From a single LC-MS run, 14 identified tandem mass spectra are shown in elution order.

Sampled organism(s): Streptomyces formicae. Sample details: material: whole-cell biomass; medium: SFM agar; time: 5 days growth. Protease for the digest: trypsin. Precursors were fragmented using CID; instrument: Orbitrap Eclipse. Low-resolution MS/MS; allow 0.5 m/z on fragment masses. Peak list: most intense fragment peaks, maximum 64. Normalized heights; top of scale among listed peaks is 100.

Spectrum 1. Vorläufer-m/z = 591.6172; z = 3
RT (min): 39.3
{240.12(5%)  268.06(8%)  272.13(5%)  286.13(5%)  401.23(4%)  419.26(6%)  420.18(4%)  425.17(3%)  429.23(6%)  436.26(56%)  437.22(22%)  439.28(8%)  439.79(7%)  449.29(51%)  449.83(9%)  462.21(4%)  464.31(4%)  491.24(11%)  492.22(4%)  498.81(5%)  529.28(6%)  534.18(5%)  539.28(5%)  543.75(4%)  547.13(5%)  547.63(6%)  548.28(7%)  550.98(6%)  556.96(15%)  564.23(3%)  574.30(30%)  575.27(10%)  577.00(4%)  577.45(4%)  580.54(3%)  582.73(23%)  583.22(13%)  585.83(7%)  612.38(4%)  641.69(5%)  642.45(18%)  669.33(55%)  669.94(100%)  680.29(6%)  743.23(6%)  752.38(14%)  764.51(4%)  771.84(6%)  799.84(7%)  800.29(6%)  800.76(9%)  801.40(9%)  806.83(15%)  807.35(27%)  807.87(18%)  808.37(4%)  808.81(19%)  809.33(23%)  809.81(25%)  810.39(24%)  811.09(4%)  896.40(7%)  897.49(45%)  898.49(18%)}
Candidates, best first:
1) [+304.2071]-ADRTESEEDFGGR (confidence 0.99)
Fragment ions: 436.26 is y4+; 437.22 is y4+ 13C; 491.24 is b2+; 492.22 is b2+ 13C; 669.33 is b9++; 680.29 is y6+; 799.84 is b12++; 809.33 is y7+; 896.40 is y8+

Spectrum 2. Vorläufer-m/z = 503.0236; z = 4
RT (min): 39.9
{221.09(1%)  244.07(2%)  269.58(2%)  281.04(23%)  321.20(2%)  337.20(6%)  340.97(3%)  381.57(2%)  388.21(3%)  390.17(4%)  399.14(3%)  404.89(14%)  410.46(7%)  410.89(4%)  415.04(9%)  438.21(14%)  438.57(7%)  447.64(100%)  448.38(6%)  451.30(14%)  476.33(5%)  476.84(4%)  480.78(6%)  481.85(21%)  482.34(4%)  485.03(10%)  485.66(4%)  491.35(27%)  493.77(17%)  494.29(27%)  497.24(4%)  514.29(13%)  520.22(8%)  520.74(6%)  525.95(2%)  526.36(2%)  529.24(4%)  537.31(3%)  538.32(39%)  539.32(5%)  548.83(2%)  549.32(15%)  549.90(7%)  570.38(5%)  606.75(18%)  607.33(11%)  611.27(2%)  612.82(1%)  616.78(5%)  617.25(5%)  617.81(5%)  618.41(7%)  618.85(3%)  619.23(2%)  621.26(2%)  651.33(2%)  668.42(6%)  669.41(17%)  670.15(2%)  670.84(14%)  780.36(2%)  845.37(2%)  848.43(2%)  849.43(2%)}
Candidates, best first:
1) [+304.2071]-ERAEAVHDQMSK[+304.2071] (confidence 0.99)
Fragment ions: 404.89 is b8+++; 447.64 is b9+++; 451.30 is y1+; 480.78 is b6++; 491.35 is b10+++; 538.32 is y2+; 539.32 is y2+ 13C; 549.32 is b7++; 606.75 is b8++; 669.41 is y3+; 670.84 is b9++

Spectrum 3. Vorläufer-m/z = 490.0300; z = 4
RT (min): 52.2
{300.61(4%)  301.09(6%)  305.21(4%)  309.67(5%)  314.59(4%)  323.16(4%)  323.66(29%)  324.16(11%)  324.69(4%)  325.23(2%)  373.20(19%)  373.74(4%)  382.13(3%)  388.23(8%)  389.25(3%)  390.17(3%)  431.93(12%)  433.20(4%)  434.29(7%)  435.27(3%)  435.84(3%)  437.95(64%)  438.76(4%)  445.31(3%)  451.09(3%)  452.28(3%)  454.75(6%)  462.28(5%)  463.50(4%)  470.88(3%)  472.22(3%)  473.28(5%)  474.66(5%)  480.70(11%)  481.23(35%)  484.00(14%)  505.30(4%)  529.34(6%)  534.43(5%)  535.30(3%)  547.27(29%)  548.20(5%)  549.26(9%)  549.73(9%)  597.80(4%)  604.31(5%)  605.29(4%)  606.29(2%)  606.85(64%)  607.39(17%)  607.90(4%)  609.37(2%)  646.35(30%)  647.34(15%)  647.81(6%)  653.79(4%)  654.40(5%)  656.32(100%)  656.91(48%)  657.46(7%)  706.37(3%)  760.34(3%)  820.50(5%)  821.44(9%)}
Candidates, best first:
1) [+304.2071]-ANGVVDTEPYRK[+304.2071] (confidence 0.99)
Fragment ions: 323.66 is b4++; 373.20 is b5++; 437.95 is y8+++; 462.28 is a2+; 481.23 is b7++; 547.27 is b3+; 548.20 is b3+ 13C; 549.26 is y6++; 606.85 is y7++; 607.39 is y2+; 646.35 is b4+; 647.34 is b4+ 13C; 656.32 is y8++

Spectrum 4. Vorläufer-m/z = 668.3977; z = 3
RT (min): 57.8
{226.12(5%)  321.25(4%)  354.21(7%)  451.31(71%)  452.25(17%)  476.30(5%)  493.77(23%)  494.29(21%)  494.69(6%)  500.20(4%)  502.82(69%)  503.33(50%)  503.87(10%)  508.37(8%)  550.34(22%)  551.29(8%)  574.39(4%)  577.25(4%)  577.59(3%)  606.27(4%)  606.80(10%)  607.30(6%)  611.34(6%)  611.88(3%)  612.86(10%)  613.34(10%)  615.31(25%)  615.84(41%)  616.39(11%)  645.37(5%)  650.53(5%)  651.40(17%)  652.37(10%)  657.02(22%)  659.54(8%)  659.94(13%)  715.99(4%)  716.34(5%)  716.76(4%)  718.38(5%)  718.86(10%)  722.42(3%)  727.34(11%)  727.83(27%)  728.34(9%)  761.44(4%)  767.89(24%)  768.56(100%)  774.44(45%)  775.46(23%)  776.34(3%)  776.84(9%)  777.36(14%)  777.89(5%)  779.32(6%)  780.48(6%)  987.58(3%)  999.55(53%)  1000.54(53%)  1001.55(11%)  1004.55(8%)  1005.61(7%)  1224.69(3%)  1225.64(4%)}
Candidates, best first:
1) [+304.2071]-VAVAEPQPGAQTVK[+304.2071] (confidence 0.99)
Fragment ions: 226.12 is y1++; 451.31 is y1+; 452.25 is y1+ 13C; 493.77 is y7-H2O++; 500.20 is b7++; 502.82 is y7++; 550.34 is y2+; 551.29 is y2+ 13C; 574.39 is b3+; 577.25 is b9++; 606.80 is y9-NH3++ or y9-H2O++; 612.86 is b10++; 615.84 is y9++; 645.37 is b4+; 651.40 is y3+; 718.38 is b12-H2O++; 727.83 is b12++; 761.44 is y4-H2O+; 767.89 is b13-H2O++; 774.44 is b5+; 775.46 is b5+ 13C; 777.36 is b13++; 987.58 is y7-NH3+; 999.55 is b7+; 1004.55 is y7+; 1224.69 is b10+

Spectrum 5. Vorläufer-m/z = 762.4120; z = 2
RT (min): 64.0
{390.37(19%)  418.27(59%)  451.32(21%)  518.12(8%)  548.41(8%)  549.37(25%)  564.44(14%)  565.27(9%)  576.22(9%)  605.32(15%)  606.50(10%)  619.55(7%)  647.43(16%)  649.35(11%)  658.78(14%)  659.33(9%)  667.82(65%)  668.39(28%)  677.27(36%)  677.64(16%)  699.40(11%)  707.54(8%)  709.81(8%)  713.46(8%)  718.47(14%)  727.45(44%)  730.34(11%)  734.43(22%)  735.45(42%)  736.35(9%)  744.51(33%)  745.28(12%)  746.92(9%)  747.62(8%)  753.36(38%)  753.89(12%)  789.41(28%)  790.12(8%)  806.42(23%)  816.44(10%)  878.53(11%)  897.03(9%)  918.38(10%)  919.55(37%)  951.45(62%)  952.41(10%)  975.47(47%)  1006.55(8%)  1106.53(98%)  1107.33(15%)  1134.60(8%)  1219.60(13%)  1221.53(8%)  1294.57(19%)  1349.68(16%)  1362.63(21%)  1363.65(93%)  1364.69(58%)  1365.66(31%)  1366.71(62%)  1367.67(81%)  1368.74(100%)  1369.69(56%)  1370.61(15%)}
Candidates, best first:
1) [+304.2071]-LMGEALSQSQR (confidence 0.99)
Fragment ions: 390.37 is a1+ or y3+; 418.27 is b1+; 549.37 is b2+; 605.32 is y5+; 707.54 is a4+; 718.47 is y6+; 735.45 is b4+; 736.35 is b4+ 13C; 753.36 is precursor-H2O++; 789.41 is y7+; 806.42 is b5+; 918.38 is y8+; 919.55 is b6+; 975.47 is y9+; 1006.55 is b7+; 1106.53 is y10+; 1134.60 is b8+; 1221.53 is b9+; 1349.68 is b10+

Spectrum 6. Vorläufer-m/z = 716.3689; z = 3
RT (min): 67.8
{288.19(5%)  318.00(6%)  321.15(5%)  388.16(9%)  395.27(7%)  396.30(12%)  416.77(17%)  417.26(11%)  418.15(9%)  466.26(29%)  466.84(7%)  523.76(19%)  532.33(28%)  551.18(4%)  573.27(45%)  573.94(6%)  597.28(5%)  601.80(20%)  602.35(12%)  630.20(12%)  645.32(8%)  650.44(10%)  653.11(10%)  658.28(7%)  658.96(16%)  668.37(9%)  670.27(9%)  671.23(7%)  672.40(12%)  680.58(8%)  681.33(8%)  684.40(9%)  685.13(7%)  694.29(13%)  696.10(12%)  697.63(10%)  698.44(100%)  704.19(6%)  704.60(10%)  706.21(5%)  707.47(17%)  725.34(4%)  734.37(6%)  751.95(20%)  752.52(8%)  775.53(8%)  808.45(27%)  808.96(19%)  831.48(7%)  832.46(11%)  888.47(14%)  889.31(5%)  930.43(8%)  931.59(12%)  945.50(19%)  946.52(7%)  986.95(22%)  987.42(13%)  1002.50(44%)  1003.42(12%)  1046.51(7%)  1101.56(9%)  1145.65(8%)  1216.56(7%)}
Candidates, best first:
1) [+304.2071]-AAEQAGVDVGGGDAIDELR (confidence 0.99)
Fragment ions: 288.19 is y2+; 417.26 is y3+; 532.33 is y4+; 551.18 is y11++; 573.27 is b9++; 601.80 is b10++; 645.32 is y5+; 658.28 is y13++; 698.44 is y6-H2O+; 707.47 is b13-H2O++; 751.95 is b14++; 775.53 is b5+; 808.45 is b15++; 831.48 is y7+; 832.46 is b6+; 888.47 is y8+; 889.31 is y8+ 13C; 930.43 is b17++; 931.59 is b7+; 945.50 is y9+; 946.52 is y9+ 13C; 986.95 is b18++; 1002.50 is y10+; 1003.42 is y10+ 13C; 1046.51 is b8+; 1101.56 is y11+; 1145.65 is b9+; 1216.56 is y12+

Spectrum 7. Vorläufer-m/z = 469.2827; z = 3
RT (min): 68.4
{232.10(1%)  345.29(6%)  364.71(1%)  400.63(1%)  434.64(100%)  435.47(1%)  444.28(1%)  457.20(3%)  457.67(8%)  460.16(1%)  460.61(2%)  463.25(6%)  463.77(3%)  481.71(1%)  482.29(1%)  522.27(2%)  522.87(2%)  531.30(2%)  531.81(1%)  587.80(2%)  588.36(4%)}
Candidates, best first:
1) [+304.2071]-AVLTGDTVLGR (confidence 0.90)
Fragment ions: 345.29 is y3+; 522.27 is b8-H2O++; 531.30 is b8++; 588.36 is b3+

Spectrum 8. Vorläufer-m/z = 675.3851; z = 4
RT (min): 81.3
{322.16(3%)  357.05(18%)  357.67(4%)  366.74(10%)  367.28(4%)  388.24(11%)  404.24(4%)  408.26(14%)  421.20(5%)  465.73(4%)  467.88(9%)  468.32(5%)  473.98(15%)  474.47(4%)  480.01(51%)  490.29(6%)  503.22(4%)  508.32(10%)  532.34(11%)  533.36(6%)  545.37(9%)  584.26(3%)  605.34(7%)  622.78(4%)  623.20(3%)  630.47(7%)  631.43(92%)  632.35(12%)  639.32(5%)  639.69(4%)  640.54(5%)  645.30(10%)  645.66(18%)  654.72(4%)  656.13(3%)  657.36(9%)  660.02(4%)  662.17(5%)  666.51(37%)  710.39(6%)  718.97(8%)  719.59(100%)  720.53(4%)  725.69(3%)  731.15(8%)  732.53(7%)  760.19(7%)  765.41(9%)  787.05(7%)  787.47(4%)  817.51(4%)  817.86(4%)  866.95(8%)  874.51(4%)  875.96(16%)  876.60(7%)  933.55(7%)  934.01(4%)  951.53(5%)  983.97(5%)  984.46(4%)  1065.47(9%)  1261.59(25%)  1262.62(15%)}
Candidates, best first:
1) [+304.2071]-GAVVTTDGK[+304.2071]PVNWSGISVFR (confidence 0.99)
Fragment ions: 322.16 is y2+; 366.74 is b5++; 404.24 is y3-NH3+; 421.20 is y3+; 490.29 is y4-H2O+; 508.32 is y4+; 532.34 is b3+; 631.43 is b4+ or y11++; 719.59 is b9++; 732.53 is b5+; 765.41 is y7+; 817.51 is b11++; 874.51 is b12++; 875.96 is y13++; 951.53 is y8+; 983.97 is y15++; 1065.47 is y9+; 1261.59 is y11+

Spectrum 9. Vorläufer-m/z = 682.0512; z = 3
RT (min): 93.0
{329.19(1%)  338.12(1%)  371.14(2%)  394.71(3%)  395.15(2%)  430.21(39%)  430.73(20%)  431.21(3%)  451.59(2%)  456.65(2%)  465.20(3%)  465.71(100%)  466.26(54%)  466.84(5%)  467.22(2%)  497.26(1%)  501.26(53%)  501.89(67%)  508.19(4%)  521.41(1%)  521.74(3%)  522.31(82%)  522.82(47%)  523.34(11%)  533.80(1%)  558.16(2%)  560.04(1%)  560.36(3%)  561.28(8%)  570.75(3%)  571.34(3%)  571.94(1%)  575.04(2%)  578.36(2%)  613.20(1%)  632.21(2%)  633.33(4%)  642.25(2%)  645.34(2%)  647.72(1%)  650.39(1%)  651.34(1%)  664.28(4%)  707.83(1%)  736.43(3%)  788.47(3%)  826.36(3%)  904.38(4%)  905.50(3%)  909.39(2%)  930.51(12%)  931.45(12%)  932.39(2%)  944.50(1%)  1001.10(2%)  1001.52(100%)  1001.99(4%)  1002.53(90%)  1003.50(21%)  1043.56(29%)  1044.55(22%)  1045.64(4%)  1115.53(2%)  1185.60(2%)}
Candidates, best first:
1) [+304.2071]-EGSPLAALPPATFEALR (confidence 0.90)
Fragment ions: 430.21 is b6++; 465.71 is b7++; 501.26 is y9++; 522.31 is b8++; 560.36 is b3-H2O+; 570.75 is b9++; 578.36 is b3+; 736.43 is y6+; 788.47 is b5+; 904.38 is y8+; 905.50 is y8+ 13C; 930.51 is b7+; 1001.52 is y9+; 1043.56 is b8+; 1044.55 is b8+ 13C

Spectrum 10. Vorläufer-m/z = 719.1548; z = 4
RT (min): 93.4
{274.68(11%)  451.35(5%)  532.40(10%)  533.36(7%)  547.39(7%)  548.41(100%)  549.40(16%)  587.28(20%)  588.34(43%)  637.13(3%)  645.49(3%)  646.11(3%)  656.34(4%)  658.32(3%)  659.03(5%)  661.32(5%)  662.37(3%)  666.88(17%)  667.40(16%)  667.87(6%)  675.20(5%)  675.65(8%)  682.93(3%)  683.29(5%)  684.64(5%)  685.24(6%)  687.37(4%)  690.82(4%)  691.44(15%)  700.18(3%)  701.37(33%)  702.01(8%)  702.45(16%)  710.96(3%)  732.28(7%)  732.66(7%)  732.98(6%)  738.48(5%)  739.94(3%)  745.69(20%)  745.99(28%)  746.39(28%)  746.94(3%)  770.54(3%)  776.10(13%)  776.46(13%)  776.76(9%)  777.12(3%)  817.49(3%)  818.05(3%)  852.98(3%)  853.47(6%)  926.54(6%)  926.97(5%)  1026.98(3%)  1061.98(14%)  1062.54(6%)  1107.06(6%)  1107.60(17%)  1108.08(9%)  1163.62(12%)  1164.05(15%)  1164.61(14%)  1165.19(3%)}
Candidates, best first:
1) [+304.2071]-LNISPAYLRPGFAFGGSC[+57.0215]LPK[+304.2071] (confidence 0.99)
Fragment ions: 274.68 is y2++; 451.35 is y1+; 532.40 is b2+; 548.41 is y2+; 549.40 is y2+ 13C; 645.49 is b3+; 661.32 is y3+; 666.88 is b9++; 817.49 is b12++; 852.98 is b13++; 926.54 is b14++; 1164.05 is b19++

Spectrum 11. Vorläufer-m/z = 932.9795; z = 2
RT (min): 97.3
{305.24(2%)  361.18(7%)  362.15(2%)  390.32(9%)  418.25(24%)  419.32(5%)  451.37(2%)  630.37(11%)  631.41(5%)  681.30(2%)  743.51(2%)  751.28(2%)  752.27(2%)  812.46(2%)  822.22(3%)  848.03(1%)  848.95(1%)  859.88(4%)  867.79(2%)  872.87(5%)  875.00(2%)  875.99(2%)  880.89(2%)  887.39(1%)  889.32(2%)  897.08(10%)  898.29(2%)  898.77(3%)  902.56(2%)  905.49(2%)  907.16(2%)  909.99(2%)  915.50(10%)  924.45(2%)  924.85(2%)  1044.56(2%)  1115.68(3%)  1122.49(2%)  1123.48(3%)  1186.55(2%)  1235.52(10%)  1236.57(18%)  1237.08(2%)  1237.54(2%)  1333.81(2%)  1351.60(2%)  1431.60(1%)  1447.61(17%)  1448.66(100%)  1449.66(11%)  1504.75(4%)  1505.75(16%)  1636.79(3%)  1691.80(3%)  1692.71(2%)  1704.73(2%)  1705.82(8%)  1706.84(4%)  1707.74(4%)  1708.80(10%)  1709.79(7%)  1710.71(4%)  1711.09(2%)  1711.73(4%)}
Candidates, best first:
1) [+304.2071]-IPDLWNAAFGDGER (confidence 0.90)
Fragment ions: 361.18 is y3+; 362.15 is y3+ 13C; 390.32 is a1+; 418.25 is b1+; 419.32 is b1+ 13C; 630.37 is b3+; 631.41 is b3+ 13C; 822.22 is y8+; 1122.49 is y10+; 1235.52 is y11+; 1447.61 is y13+; 1504.75 is b11+

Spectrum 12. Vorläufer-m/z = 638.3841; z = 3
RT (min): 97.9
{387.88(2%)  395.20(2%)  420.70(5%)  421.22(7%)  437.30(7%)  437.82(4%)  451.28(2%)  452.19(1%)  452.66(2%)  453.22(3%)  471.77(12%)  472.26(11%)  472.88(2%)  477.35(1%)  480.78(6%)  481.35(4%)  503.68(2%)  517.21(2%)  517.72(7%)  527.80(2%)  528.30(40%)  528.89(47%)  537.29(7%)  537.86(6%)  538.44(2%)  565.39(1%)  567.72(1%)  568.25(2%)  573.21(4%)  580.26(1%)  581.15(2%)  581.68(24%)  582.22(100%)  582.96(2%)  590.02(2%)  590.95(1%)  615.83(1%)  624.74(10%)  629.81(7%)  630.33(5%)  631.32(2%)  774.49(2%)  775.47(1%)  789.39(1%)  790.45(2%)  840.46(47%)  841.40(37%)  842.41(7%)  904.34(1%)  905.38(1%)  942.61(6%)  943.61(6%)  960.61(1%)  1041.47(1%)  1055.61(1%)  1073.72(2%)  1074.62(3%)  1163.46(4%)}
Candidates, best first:
1) [+304.2071]-ISVLGVSIPLPEGTAR (confidence 0.90)
Fragment ions: 420.70 is y8++; 471.77 is b7-H2O++; 528.30 is b8-H2O++; 537.29 is b8++; 590.02 is y12-H2O++; 630.33 is y6+; 631.32 is y6+ 13C; 774.49 is b5+; 840.46 is y8+; 942.61 is b7-H2O+; 1073.72 is b8+

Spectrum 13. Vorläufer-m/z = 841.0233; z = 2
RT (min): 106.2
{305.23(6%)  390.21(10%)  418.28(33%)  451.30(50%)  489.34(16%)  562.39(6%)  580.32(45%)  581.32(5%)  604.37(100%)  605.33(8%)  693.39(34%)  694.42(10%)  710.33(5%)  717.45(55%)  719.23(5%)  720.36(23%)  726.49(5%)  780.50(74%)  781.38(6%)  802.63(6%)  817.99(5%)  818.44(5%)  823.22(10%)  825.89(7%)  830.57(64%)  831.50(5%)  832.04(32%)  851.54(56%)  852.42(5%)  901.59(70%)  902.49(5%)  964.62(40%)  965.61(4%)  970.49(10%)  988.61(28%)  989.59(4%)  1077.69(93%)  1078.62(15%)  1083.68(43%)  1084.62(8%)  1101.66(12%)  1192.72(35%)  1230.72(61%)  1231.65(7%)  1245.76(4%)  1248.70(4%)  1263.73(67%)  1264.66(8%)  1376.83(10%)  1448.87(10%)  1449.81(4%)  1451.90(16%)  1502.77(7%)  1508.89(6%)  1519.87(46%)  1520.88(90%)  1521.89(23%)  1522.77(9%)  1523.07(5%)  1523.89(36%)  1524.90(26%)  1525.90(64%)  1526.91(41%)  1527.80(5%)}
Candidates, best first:
1) [+304.2071]-LADLLASLEK[+304.2071] (confidence 0.99)
Fragment ions: 390.21 is a1+; 418.28 is b1+; 451.30 is y1+; 489.34 is b2+; 562.39 is y2-H2O+; 580.32 is y2+; 581.32 is y2+ 13C; 604.37 is b3+; 605.33 is b3+ 13C; 693.39 is y3+; 694.42 is y3+ 13C; 717.45 is b4+; 780.50 is y4+; 781.38 is y4+ 13C; 802.63 is a5+; 830.57 is b5+; 831.50 is b5+ 13C; 832.04 is precursor-H2O++; 851.54 is y5+; 852.42 is y5+ 13C; 901.59 is b6+; 902.49 is b6+ 13C; 964.62 is y6+; 965.61 is y6+ 13C; 970.49 is b7-H2O+; 988.61 is b7+; 989.59 is b7+ 13C; 1077.69 is y7+; 1078.62 is y7+ 13C; 1083.68 is b8-H2O+; 1084.62 is b8-H2O+ 13C; 1101.66 is b8+; 1192.72 is y8+; 1230.72 is b9+; 1231.65 is b9+ 13C; 1245.76 is y9-H2O+; 1263.73 is y9+; 1264.66 is y9+ 13C

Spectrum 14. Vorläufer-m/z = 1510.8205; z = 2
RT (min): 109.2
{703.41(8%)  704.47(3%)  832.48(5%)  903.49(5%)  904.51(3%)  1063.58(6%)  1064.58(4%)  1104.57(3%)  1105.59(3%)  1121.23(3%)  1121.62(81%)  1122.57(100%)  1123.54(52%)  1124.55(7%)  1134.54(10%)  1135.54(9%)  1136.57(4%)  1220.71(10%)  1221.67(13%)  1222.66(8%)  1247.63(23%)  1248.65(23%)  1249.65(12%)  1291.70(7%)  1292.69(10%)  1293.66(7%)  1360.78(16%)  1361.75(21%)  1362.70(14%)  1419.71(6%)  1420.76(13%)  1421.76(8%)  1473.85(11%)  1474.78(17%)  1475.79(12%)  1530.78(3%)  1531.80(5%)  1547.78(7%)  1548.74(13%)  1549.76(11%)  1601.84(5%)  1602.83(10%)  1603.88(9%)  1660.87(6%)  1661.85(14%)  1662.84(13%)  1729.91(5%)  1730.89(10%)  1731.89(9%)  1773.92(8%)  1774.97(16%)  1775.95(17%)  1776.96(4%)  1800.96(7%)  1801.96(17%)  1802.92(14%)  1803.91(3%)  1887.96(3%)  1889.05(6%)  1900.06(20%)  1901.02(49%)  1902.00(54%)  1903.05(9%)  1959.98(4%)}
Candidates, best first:
1) [+304.2071]-IAVDEAC[+57.0215]AILLQQAVPGSVLSC[+57.0215]VFR (confidence 0.99)
Fragment ions: 703.41 is b4+; 704.47 is b4+ 13C; 832.48 is b5+; 903.49 is b6+; 904.51 is b6+ 13C; 1063.58 is b7+; 1064.58 is b7+ 13C; 1104.57 is y10-NH3+; 1121.62 is y10+; 1134.54 is b8+; 1135.54 is b8+ 13C; 1220.71 is y11+; 1247.63 is b9+; 1291.70 is y12+; 1360.78 is b10+; 1419.71 is y13+; 1473.85 is b11+; 1530.78 is y14-NH3+; 1547.78 is y14+; 1601.84 is b12+; 1660.87 is y15+; 1729.91 is b13+; 1773.92 is y16+; 1800.96 is b14+; 1900.06 is b15+